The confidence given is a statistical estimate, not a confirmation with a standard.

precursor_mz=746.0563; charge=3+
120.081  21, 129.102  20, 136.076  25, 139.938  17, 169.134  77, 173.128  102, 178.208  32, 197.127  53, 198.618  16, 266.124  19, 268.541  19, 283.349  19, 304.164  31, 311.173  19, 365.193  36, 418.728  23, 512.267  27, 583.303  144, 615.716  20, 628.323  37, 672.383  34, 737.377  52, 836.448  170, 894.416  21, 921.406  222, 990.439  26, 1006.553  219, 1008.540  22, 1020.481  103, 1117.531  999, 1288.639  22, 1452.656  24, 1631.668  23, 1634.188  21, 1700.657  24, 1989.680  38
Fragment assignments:
y2 +ER: 304.164
y7: 921.406
y8 +V: 1020.481
y9 +P: 1117.531
b3 +GAH: 266.124
b4 +V: 365.193
b5 +F: 512.267
b6 +A: 583.303
b8 +PG: 737.377
b9 +V: 836.448
b9++: 418.728
b11 +LG: 1006.553
int. PVN: 311.173
imm. F: 120.081
Peptide: GAHVFAPGVLGLPVNC(cam)TLEER
Estimated probability: 0.99
Molecular formula: C99H158N28O29S | Intensity explained: 75% | Bond coverage: 11 of 20 | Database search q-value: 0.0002 | Protein: Methyltransferase NSUN6 isoform X1 (LOC113498851, A0A7E5W2R4) | Location: 93-113 | Taxon: Trichoplusia ni | Residues whose order the peaks leave open: G1-H3, P7-G8, L10-G11, N15-E19, E20-R21

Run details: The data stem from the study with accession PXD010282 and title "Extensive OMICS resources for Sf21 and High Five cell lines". The study's record names Spodoptera frugiperda and Trichoplusia ni. Sample details: strain: High Five; material: cells; extract: tryptic peptides, high pH reversed-phase prefractionated; method: MaxQuant Andromeda peak list, HCD FTMS. Enzyme used for proteolysis: trypsin. Charge deconvolution was applied to those fragments whose charge was readable.